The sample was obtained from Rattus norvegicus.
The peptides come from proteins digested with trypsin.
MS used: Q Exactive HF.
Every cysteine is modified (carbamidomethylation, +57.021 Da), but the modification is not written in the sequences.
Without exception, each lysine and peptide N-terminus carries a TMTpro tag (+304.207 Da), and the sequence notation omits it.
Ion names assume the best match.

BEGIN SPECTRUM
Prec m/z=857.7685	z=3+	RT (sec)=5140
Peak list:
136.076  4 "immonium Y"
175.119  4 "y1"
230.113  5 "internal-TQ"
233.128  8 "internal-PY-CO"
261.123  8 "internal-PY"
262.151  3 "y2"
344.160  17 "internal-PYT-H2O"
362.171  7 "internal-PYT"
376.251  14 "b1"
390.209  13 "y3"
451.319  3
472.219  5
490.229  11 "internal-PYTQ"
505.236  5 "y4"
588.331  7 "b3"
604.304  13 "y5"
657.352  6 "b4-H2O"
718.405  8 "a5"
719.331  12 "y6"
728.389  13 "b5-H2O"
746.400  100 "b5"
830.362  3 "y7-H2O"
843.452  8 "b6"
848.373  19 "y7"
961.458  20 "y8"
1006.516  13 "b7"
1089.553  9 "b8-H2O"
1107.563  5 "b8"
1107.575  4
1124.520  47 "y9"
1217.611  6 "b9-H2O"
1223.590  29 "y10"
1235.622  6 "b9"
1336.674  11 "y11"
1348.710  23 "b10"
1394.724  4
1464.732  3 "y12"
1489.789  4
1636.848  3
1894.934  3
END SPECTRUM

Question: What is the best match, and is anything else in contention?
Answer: APDSAPYTQLVYLEDVDQSR, probability 0.99

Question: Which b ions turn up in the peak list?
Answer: b1, b3, b5, b6, b7, b8, b9 and b10.

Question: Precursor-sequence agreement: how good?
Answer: The calculated m/z equals 857.7681; accordingly, the error equals +0.5 ppm.

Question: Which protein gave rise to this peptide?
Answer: Family with sequence similarity 171, member A1 (Fam171a1, A0ABK0M7I5), residues 797 to 816; number of other genes with the same peptide: 1.